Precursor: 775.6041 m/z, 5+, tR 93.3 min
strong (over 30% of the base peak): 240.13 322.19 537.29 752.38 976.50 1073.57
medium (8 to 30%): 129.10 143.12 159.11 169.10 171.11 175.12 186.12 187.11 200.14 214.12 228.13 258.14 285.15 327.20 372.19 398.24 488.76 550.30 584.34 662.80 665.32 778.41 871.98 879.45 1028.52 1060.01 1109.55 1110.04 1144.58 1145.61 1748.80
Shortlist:
#1 VSAVNIVGQGKPSFC[Carbamidomethyl]TKPITC[Carbamidomethyl]KDELAPPTLDLDFR (very likely)
Modifications: carbamidomethylation on C15 and carbamidomethylation on C21; Elemental formula: C171H277N45O53S2; Explained intensity: 82%; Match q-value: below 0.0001; Observed mass: 3872.984 Da
Assignments:
| m/z | ion |
|---|---|
| 537.29 | y9++ |
| 1073.57 | y9 |
| 322.19 | y2 |
| 976.50 | y8 |
| 240.13 | b3-H2O |
| 169.10 | b2-H2O |
| 159.11 | a2 |
| 200.14 | internal-NI-CO |
| 258.14 | b3 |
| 187.11 | b2 |
| 285.15 | internal-AVN |
| 228.13 | internal-NI |
| 665.32 | y5 |
| 214.12 | internal-VN |
| 327.20 | internal-VNI |
| 186.12 | internal-GK |
| 1144.58 | y10 |
| 778.41 | y6 |
| 550.30 | y4 |
| 372.19 | internal-SAVN |
| 143.12 | internal-AV-CO |
| 879.45 | y7 |
| 398.24 | internal-AVNI |
| 488.76 | y8++ |
| 171.11 | internal-AV |
| 584.34 | b6 |
| 175.12 | y1 |

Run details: The sample material stems from Rattus norvegicus. The study asks how sympathetic neurons affect cardiomyocyte network dynamics and conduction, using neonatal rat cardiomyocyte monocultures and sympathetic stellate neuron–cardiomyocyte co-cultures. Label-free proteomics compared co-cultures with myocyte monocultures. Only the co-culture runs are in this set. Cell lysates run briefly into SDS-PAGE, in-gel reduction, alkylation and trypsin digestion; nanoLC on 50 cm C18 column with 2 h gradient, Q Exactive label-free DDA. Digestion was done with trypsin. Instrument of acquisition: Q Exactive.